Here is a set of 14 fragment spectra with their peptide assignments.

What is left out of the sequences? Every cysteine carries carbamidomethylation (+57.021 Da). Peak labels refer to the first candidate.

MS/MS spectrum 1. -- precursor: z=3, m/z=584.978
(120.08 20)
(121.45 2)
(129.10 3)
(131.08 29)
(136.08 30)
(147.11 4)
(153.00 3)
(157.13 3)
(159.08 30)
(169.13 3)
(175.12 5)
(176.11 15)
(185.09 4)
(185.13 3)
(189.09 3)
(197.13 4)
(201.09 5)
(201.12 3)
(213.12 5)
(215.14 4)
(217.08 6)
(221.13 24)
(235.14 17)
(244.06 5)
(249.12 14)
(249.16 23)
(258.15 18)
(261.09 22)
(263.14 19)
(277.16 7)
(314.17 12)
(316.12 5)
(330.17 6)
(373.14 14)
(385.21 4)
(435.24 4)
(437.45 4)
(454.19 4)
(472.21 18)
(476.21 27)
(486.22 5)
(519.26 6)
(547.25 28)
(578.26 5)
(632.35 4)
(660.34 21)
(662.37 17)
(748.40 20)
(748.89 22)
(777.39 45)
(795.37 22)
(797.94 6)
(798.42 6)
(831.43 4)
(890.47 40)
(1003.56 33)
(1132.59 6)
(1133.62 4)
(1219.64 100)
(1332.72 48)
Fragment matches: 147.11 = y1; 435.24 = y3; 662.37 = y5; 777.39 = y6; 890.47 = y7; 1003.56 = y8; 1132.59 = y9; 1219.64 = y10; 1332.72 = y11; 748.40 = y12^2; 797.94 = y13^2; 159.08 = b2; 258.15 = b3; 129.10 = y1-H2O; 131.08 = a2; 189.09 = internal SE-CO; 201.12 = internal IS; 217.08 = internal SE; 235.14 = internal VY-CO; 249.16 = internal YI-CO; 263.14 = internal VY; 277.16 = internal YI; 330.17 = internal ISE; 136.08 = Imm-Y
Top candidate: SAVYISELIDNICKK
How sure: 0.99

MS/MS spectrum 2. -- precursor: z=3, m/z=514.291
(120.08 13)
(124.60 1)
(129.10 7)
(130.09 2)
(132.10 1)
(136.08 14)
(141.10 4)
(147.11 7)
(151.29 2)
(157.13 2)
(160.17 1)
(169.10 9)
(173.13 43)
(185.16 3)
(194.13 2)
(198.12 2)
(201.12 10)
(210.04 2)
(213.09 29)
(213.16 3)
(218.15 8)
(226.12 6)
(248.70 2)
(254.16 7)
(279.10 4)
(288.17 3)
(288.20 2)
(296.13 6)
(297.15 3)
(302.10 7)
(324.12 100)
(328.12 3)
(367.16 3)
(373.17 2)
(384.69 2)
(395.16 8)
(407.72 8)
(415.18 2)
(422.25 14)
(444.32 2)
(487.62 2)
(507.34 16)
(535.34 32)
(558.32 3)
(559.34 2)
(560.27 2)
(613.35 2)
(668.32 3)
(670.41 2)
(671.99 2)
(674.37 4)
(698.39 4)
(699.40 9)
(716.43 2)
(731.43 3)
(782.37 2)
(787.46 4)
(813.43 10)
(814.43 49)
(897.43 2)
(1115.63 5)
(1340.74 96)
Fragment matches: 147.11 = y1; 218.15 = y2; 444.32 = y4; 559.34 = y5; 674.37 = y6; 787.46 = y7; 1115.63 = y10; 558.32 = y10^2; 1340.74 = y12; 201.12 = b2; 129.10 = y1-H2O; 130.09 = y1-NH3; 613.35 = y11-H2O^2; 173.13 = a2; 297.15 = internal PQA
Top candidate: TVPQAEKLDDLLAK
How sure: 0.99

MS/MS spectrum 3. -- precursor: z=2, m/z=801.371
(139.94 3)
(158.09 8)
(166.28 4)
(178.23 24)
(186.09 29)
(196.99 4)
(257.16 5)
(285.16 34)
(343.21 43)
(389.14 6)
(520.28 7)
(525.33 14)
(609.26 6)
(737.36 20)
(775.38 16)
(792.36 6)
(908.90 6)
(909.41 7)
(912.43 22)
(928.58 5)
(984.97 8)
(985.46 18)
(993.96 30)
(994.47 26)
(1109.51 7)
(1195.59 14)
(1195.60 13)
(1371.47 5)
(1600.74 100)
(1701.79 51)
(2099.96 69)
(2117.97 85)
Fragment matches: 343.21 = y3; 775.38 = y7; 912.43 = y8; 1195.59 = y11; 158.09 = y1-NH3; 994.47 = y9-NH3; 389.14 = b3-H2O; 792.36 = p-H2O^2
Top candidate: EYNPSVHGPYDPAR
How sure: 0.90

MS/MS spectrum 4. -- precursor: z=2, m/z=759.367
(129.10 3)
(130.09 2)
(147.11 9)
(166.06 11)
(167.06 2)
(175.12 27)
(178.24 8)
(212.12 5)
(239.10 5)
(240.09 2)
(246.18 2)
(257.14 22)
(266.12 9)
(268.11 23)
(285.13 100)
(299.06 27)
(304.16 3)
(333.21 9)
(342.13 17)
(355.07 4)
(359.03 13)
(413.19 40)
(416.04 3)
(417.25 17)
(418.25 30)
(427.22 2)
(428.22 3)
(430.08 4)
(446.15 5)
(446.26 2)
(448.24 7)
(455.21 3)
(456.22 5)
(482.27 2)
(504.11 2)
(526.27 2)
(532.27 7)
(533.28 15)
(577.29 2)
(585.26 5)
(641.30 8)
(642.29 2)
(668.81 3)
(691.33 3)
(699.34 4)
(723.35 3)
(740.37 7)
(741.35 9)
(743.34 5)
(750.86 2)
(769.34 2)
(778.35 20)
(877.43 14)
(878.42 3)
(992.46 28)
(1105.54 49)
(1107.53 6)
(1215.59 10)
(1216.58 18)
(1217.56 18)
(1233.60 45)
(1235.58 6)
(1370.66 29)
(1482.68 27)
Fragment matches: 147.11 = y1; 246.18 = y2; 333.21 = y3; 448.24 = y4; 577.29 = y5; 691.33 = y6; 778.35 = y7; 877.43 = y8; 992.46 = y9; 1105.54 = y10; 1233.60 = y11; 1370.66 = y12; 285.13 = b2; 413.19 = b3; 526.27 = b4; 641.30 = b5; 740.37 = b6; 129.10 = y1-H2O; 130.09 = y1-NH3; 1215.59 = y11-H2O; 1216.58 = y11-NH3; 723.35 = b6-NH3; 257.14 = a2; 750.86 = p-NH3^2; 266.12 = internal HQ; 446.15 = internal SNED
Top candidate: FHQLDVSNEDSVK
How sure: 0.99

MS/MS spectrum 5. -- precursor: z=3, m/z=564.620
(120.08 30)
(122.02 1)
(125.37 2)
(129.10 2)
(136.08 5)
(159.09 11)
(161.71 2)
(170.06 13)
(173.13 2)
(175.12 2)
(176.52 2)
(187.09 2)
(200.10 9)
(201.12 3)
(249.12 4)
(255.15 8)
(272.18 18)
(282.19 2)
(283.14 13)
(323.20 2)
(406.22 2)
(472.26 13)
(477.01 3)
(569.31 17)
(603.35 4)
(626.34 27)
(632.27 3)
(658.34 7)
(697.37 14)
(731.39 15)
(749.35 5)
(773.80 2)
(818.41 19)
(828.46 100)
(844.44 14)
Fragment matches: 472.26 = y4; 569.31 = y5; 626.34 = y6; 697.37 = y7; 844.44 = y8; 200.10 = b2; 749.35 = b7; 129.10 = y1-H2O; 632.27 = b6-H2O; 120.08 = Imm-F; 136.08 = Imm-Y
Top candidate: AQAYDTVVFAGPPPMK
How sure: 0.90

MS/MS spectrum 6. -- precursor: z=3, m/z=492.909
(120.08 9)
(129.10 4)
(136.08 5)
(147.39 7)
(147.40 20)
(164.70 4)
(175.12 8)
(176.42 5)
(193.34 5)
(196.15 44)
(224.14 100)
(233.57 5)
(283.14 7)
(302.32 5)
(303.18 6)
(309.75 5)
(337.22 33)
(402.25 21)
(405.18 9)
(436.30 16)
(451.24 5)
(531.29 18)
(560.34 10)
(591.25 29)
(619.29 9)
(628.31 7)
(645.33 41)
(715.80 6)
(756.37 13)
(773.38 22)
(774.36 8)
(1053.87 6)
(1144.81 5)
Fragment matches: 175.12 = y1; 303.18 = y2; 402.25 = y3; 531.29 = y4; 645.33 = y5; 773.38 = y6; 405.18 = b4; 591.25 = b6; 628.31 = y5-NH3; 756.37 = y6-NH3
Top candidate: LSGM(ox)ADLQNEVQR
How sure: 0.99

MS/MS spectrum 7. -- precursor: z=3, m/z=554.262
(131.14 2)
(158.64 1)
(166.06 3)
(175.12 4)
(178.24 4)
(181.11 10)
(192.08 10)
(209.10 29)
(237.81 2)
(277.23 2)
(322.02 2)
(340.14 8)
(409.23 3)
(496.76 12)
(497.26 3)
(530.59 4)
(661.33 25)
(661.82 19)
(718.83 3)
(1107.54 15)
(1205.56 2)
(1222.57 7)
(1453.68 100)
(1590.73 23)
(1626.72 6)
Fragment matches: 175.12 = y1; 409.23 = y3; 496.76 = y8^2; 1107.54 = y9; 1222.57 = y10; 661.33 = y11^2; 209.10 = b2; 340.14 = b3; 1205.56 = y10-NH3; 181.11 = a2
Top candidate: AHMVDDAQNNRPHR
How sure: 0.99

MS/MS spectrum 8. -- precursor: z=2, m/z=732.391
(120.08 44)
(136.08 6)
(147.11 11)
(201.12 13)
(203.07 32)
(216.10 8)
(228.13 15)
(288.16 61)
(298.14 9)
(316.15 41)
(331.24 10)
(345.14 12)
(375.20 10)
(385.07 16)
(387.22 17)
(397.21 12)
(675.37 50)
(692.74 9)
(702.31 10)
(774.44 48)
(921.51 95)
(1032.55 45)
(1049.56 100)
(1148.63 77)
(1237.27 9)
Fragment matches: 147.11 = y1; 331.24 = y3; 675.37 = y6; 774.44 = y7; 921.51 = y8; 1049.56 = y9; 1148.63 = y10; 203.07 = b2; 316.15 = b3; 201.12 = y2-NH3; 1032.55 = y9-NH3; 298.14 = b3-H2O; 397.21 = b4-H2O; 288.16 = a3; 216.10 = internal SQ; 228.13 = internal VQ; 345.14 = internal SQE; 375.20 = internal VQF; 120.08 = Imm-F
Top candidate: SDLVQFVSQELAK
How sure: 0.99

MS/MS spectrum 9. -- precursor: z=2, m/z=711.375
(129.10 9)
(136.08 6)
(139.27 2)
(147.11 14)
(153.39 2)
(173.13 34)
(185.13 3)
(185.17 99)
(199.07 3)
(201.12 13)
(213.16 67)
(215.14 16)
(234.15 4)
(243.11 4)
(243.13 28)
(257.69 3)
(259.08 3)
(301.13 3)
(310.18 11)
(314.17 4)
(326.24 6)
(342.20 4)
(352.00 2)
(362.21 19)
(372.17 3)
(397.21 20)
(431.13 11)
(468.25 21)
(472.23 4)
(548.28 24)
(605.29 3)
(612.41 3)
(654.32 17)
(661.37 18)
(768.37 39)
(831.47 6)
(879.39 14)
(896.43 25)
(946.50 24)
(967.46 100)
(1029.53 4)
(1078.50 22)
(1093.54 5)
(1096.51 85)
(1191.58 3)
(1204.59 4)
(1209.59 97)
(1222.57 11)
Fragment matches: 147.11 = y1; 310.18 = y2; 397.21 = y3; 468.25 = y4; 654.32 = y5; 768.37 = y6; 896.43 = y7; 967.46 = y8; 1096.51 = y9; 1209.59 = y10; 605.29 = y10^2; 213.16 = b2; 326.24 = b3; 129.10 = y1-H2O; 879.39 = y7-NH3; 1078.50 = y9-H2O; 1191.58 = y10-H2O; 185.17 = a2; 215.14 = internal LE-CO; 243.11 = internal QN; 243.13 = internal LE; 301.13 = internal NW; 314.17 = internal LEA; 342.20 = internal VLE; 372.17 = internal NWA; 136.08 = Imm-Y
Top candidate: LVLEAQNWASYK
How sure: 0.99

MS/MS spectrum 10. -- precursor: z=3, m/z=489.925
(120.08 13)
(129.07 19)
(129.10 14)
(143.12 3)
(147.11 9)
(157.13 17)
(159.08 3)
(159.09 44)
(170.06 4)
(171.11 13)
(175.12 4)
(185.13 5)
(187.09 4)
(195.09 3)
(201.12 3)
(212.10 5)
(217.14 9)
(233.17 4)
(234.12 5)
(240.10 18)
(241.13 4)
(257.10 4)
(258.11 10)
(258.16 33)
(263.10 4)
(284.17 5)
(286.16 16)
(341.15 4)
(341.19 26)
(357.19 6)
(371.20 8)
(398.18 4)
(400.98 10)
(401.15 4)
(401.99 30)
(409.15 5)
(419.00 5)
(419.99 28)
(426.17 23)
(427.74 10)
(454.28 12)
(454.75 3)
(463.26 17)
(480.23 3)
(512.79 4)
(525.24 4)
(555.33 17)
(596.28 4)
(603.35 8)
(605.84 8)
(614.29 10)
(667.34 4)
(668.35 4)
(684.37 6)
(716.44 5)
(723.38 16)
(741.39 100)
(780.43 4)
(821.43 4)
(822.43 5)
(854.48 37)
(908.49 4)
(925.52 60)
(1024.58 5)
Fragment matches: 147.11 = y1; 284.17 = y2; 341.19 = y3; 454.28 = y4; 555.33 = y5; 684.37 = y6; 741.39 = y7; 371.20 = y7^2; 854.48 = y8; 427.74 = y8^2; 925.52 = y9; 463.26 = y9^2; 1024.58 = y10; 512.79 = y10^2; 605.84 = y11^2; 258.11 = b2; 614.29 = b5; 129.10 = y1-H2O; 667.34 = y6-NH3; 723.38 = y7-H2O; 908.49 = y9-NH3; 454.75 = y9-NH3^2; 240.10 = b2-H2O; 426.17 = b3-H2O; 525.24 = b4-H2O; 596.28 = b5-H2O; 143.12 = internal VA-CO; 157.13 = internal AL-CO; 171.11 = internal VA; 185.13 = internal AL; 195.09 = internal GH; 258.16 = internal WV-CO; 286.16 = internal WV; 357.19 = internal WVA; 159.09 = Imm-W
Top candidate: EQWVALGETIGHK
How sure: 0.99

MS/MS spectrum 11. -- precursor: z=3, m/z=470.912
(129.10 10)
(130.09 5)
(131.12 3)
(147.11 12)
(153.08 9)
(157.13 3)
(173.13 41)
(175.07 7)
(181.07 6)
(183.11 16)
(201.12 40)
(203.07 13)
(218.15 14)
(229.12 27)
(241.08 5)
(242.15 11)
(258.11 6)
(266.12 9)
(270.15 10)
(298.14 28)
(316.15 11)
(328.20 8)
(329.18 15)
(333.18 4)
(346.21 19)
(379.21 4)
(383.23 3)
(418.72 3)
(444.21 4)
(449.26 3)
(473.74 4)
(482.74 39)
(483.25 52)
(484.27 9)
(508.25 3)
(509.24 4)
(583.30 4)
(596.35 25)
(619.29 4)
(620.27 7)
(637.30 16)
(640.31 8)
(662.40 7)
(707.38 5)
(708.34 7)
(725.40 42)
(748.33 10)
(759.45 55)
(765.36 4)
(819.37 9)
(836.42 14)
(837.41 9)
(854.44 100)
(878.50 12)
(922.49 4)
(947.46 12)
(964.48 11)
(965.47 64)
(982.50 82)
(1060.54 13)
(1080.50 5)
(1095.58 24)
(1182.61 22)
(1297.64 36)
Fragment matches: 147.11 = y1; 218.15 = y2; 346.21 = y3; 596.35 = y5; 725.40 = y6; 854.44 = y7; 982.50 = y8; 1095.58 = y9; 1182.61 = y10; 1297.64 = y11; 229.12 = b2; 316.15 = b3; 129.10 = y1-H2O; 130.09 = y1-NH3; 328.20 = y3-H2O; 329.18 = y3-NH3; 707.38 = y6-H2O; 836.42 = y7-H2O; 837.41 = y7-NH3; 418.72 = y7-H2O^2; 964.48 = y8-H2O; 965.47 = y8-NH3; 482.74 = y8-H2O^2; 583.30 = y10-NH3^2; 640.31 = y11-H2O^2; 298.14 = b3-H2O; 201.12 = a2; 175.07 = internal DS-CO; 203.07 = internal DS; 242.15 = internal LQ; 258.11 = internal QE; 266.12 = internal HQ; 444.21 = internal DSLQ; 508.25 = internal ELHQ
Top candidate: IDSLQEELHQAK
How sure: 0.99

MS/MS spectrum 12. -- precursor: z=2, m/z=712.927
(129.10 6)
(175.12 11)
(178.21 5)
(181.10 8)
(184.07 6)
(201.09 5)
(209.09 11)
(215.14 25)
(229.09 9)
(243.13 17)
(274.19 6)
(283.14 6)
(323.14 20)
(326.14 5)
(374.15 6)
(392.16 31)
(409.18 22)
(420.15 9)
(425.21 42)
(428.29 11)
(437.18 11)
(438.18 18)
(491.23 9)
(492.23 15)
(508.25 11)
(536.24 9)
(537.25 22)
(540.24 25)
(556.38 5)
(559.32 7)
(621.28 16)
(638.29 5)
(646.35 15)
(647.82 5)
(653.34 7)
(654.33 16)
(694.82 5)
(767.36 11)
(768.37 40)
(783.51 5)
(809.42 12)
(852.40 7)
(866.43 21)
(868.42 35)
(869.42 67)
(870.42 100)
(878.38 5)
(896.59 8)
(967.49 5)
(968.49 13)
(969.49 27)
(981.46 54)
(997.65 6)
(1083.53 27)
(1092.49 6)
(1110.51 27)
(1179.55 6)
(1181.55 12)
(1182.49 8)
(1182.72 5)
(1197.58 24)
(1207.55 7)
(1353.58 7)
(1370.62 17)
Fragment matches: 428.29 = y4; 556.38 = y5; 783.51 = y7; 896.59 = y8; 997.65 = y9; 1182.72 = y11; 243.13 = b2; 129.10 = y1-H2O; 215.14 = a2
Top candidate: LEGQTLQVKPALK
How sure: 0.90

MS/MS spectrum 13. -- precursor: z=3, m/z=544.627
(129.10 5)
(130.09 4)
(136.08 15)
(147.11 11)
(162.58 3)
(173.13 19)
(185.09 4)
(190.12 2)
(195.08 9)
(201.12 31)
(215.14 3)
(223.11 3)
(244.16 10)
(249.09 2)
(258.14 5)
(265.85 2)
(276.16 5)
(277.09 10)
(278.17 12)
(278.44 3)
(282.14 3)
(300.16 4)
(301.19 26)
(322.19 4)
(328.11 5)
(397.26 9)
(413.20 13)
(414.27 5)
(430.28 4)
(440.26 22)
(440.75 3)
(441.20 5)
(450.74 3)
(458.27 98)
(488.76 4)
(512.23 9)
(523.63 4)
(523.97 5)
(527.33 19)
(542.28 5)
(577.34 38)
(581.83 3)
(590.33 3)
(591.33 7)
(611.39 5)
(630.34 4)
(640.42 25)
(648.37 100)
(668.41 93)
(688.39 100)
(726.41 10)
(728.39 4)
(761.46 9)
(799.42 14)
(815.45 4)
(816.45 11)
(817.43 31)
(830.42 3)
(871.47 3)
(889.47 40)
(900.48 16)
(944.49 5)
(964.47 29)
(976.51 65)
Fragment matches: 147.11 = y1; 276.16 = y2; 591.33 = y5; 688.39 = y6; 817.43 = y7; 964.47 = y8; 458.27 = b4; 278.17 = b5^2; 668.41 = b6; 815.45 = b7; 944.49 = b8; 129.10 = y1-H2O; 130.09 = y1-NH3; 258.14 = y2-H2O; 799.42 = y7-H2O; 440.26 = b4-H2O; 640.42 = a6; 185.09 = internal SP; 215.14 = internal IT; 277.09 = internal M(ox)E; 282.14 = internal PTT-H2O; 300.16 = internal PTT; 542.28 = internal PTTIE
Top candidate: RITSPLM(ox)EPTTIEK
How sure: 0.99

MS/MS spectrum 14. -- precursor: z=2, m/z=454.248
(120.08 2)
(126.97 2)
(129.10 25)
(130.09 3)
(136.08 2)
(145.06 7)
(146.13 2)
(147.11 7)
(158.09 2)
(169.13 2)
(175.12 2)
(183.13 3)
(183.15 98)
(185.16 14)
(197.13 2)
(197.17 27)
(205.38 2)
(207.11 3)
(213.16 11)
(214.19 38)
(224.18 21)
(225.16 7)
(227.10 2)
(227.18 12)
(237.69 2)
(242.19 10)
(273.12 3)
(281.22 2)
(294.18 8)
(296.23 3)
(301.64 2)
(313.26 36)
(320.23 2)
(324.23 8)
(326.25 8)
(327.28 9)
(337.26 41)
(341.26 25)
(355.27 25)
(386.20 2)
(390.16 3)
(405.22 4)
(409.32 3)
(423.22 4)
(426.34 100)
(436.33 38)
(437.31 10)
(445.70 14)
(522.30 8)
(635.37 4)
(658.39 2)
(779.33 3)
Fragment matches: 147.11 = y1; 294.18 = y2; 423.22 = y3; 522.30 = y4; 635.37 = y5; 145.06 = b2; 273.12 = b3; 386.20 = b4; 129.10 = y1-H2O; 130.09 = y1-NH3; 405.22 = y3-H2O; 120.08 = Imm-F
Top candidate: SGQIVEFK
How sure: 0.90

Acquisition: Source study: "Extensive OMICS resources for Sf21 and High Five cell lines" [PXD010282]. The study's record names Spodoptera frugiperda and Trichoplusia ni. The protease here was trypsin. Fragment peaks have been charge-reduced to 1+ wherever their charge could be determined.